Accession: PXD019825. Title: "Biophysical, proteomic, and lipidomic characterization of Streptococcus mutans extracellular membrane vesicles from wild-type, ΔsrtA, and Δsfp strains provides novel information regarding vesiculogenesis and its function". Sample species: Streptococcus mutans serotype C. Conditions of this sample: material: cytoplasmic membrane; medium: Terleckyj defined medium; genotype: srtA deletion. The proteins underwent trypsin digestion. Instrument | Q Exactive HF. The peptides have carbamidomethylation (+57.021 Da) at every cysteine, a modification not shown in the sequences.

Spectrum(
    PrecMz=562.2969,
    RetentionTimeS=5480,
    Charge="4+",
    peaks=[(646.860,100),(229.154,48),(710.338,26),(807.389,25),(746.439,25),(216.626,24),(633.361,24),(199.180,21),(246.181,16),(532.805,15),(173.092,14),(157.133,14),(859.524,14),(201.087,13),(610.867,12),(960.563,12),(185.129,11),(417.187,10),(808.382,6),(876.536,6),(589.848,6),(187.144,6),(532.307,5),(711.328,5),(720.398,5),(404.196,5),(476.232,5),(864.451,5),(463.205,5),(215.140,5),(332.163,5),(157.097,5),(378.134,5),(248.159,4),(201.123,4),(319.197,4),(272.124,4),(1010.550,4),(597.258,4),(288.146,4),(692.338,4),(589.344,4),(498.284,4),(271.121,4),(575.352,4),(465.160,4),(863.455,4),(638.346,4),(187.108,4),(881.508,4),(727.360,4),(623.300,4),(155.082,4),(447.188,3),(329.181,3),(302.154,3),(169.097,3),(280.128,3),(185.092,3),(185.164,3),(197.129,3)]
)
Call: MREPRPLIALDFPSFDDVK
Confidence in the match: very high
Elemental formula: C102H160N26O29S
Error: +0.9 ppm
Explained intensity: 53%
Bonds covered: 10 of 18
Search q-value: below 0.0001
Protein's organism: Streptococcus mutans
Order not fixed by the main ion series: M1-R2, P4-A9, V18-K19
Ion assignments: 157.097 PS-CO internal; 157.133 IA-CO internal; 185.092 PS internal; 185.129 IA internal; 229.154 y2-NH3; 246.181 y2; 271.121 b2-NH3; 288.146 b2; 332.163 FPS internal; 404.196 y7 2+; 417.187 b3; 447.188 DFPS internal; 465.160 SFDD internal; 476.232 y4; 532.805 b9 2+; 589.344 b10 2+; 623.300 y5; 638.346 b11-NH3 2+; 646.860 b11 2+; 710.338 y6; 720.398 b12 2+; 807.389 y7; 863.455 b7-NH3
Looks chimeric with: AEALDNITILTNVATK, charge 3, m/z 562.98; its peaks: 201.087 b2; 248.159 y2; 272.124 b3; 319.197 y3; 532.307 y5; 727.360 b7; 746.439 y7; 859.524 y8; 960.563 y9